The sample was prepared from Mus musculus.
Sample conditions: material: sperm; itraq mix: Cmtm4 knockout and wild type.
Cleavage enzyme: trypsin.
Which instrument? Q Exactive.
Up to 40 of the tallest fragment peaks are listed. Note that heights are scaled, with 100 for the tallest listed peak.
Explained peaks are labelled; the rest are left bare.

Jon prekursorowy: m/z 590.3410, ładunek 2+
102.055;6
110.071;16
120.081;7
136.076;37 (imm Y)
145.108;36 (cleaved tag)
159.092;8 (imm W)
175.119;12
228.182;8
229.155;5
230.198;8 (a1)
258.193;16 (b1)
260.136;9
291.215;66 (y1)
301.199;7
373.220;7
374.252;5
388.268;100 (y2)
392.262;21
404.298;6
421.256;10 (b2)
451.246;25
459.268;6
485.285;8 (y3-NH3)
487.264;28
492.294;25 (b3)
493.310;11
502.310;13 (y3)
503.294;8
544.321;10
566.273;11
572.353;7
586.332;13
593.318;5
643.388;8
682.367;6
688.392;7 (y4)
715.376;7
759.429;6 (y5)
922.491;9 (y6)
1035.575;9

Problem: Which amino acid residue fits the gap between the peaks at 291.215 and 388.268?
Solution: That is a gap of 97.053, so it matches proline (P) (residue mass 97.053).

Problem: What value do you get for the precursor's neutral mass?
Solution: 1178.667 Da, obtained as 2 × (m/z − 1.00728).

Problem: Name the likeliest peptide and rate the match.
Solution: [+144.1021]-LYAWNPK[+144.1021] - 0.99